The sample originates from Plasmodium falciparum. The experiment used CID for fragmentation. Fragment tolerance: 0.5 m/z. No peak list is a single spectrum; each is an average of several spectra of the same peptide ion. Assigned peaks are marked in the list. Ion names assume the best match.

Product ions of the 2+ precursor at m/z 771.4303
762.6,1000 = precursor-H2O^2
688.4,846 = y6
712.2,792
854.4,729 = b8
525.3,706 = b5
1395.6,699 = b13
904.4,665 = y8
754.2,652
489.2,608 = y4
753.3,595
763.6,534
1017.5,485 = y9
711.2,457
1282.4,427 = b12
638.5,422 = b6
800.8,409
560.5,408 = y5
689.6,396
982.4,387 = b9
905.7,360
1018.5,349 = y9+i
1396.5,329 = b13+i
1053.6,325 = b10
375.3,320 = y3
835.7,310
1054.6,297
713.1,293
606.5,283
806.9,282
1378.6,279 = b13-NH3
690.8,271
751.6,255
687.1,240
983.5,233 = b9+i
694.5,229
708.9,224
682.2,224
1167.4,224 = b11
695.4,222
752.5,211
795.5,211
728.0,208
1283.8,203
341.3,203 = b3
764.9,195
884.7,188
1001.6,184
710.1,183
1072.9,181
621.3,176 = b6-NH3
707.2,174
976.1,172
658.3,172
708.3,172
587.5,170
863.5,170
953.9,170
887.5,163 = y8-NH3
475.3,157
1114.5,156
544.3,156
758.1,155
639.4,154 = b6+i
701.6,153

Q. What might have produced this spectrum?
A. NILALIESQANDIK
Confidence: secure

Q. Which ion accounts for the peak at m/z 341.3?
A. The peak at m/z 341.3 is the ion b3, which here means the first 3 residues (NIL), charge 1+.

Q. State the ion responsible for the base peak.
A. m/z 762.6 is identified as precursor-H2O^2, representing the whole peptide after loss of water.

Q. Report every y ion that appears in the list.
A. y3, y4, y5, y6, y8 and y9.

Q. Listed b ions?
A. b3, b5, b6, b8, b9, b10, b11, b12 and b13.